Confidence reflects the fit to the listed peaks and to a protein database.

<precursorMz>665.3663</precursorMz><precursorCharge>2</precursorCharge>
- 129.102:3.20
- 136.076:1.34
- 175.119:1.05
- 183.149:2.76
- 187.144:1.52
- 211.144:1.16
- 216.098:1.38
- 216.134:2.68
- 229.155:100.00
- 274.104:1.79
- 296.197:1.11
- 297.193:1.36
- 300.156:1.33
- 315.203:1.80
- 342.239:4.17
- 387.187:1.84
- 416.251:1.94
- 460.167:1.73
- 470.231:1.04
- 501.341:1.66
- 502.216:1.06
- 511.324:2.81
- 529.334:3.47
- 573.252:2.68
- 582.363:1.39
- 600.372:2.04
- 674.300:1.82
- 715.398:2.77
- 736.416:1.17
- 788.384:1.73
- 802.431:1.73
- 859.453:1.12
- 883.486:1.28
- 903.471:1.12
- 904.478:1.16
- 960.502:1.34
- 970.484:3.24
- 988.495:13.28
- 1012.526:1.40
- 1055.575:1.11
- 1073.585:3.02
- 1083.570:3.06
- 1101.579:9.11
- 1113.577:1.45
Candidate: SKVTIADSGEIPL 99%
Formula: C58H100N14O21
Theoretical neutral mass: 1328.7187 Da
Precursor mass error: -0.5 ppm
Share of listed intensity explained: 84%
Cleavages seen: 10 of 12
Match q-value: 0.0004
Peak identities:
211.14  y2-H2O
216.13  b2
229.16  y2
274.10  int(ADS)
297.19  b3-H2O
300.16  int(IAD)
315.20  b3
342.24  y3
387.19  int(IADS)
416.25  b4
501.34  a5
511.32  b5-H2O
529.33  b5
582.36  b6-H2O
600.37  b6
715.40  b7
802.43  b8
859.45  b9
960.50  a10
970.48  b10-H2O
988.50  b10
1073.59  a11
1083.57  b11-H2O
1101.58  b11

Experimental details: The proteins were cleaved with trypsin. Run on Orbitrap Fusion, fragmented with HCD.